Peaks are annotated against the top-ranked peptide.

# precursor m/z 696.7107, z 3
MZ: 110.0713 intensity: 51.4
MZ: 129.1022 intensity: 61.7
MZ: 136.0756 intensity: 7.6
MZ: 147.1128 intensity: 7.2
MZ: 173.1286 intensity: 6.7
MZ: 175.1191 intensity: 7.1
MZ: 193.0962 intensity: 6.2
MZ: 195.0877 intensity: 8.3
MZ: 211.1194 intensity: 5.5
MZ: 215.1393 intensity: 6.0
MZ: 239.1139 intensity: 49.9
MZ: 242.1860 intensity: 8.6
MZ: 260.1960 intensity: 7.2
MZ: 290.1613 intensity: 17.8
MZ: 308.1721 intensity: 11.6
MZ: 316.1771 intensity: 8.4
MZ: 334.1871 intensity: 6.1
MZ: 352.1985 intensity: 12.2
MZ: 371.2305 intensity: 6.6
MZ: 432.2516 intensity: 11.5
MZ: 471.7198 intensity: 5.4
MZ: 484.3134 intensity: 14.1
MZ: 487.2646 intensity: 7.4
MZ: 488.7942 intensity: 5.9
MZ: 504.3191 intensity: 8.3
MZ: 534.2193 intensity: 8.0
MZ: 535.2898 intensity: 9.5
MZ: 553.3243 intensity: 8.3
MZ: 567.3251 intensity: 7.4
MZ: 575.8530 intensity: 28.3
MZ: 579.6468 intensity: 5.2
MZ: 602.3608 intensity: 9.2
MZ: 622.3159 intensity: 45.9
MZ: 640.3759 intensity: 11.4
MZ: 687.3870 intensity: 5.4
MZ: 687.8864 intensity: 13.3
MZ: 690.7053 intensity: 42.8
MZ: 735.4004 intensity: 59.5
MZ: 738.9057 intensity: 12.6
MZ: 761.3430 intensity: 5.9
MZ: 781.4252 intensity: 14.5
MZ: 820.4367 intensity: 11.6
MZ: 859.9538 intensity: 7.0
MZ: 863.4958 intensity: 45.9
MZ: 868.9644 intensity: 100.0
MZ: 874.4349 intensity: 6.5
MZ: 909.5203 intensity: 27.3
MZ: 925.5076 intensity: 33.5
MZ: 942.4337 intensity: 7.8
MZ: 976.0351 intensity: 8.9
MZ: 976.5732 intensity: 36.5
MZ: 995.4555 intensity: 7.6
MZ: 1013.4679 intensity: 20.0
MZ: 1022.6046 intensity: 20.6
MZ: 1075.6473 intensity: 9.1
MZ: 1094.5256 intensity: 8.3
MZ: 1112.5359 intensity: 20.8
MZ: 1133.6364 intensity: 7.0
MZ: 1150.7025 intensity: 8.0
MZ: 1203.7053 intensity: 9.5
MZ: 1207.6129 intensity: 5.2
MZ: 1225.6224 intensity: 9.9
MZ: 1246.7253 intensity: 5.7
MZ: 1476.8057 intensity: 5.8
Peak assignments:
110.0713 immonium H
136.0756 immonium Y
175.1191 y1
211.1194 a2
215.1393 TL internal
239.1139 b2
242.1860 IK internal
334.1871 b3-H2O
352.1985 b3
432.2516 y8++
471.7198 b9++
488.7942 y9++
534.2193 PYGTD internal
535.2898 y5
579.6468 y17+++
602.3608 y12++
622.3159 y6
690.7053 precursor-H2O+++
735.4004 y7
738.9057 y15++
820.4367 y16++
859.9538 y17-H2O++
863.4958 y8
868.9644 y17++
925.5076 y18++
942.4337 b9
976.0351 y19++
976.5732 y9
995.4555 b10-H2O
1013.4679 b10
1075.6473 y10
1094.5256 b11-H2O
1112.5359 b11
1203.7053 y12
1207.6129 b12-H2O
1225.6224 b12
1476.8057 y15
Ranking:
  HTLPYGTDGAVIKISSTATR (prob. 99%)
PTMs: none
Precursor mass error: +4.4 ppm
Share of listed intensity explained: 68%
Protein's organism: Akkermansia muciniphila
Probably co-isolated: LEKIKYNPFLK [z=2] - y1 147.1128, y2 260.1960, b3 371.2305, b4 484.3134, y4 504.3191, y6 781.4252, y7 909.5203, y8 1022.6046, b9 1133.6364, y9 1150.7025, b10 1246.7253

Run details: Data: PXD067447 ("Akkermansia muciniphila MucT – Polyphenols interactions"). Organism: Akkermansia muciniphila ATCC BAA-835. The sample: strain: MucT (ATCC BAA-835); material: cells; medium: basal medium; treatment: vehicle control; time: 12 h. Proteins were proteolysed with trypsin. Fragment spectra were generated by HCD and measured on Orbitrap Exploris 480.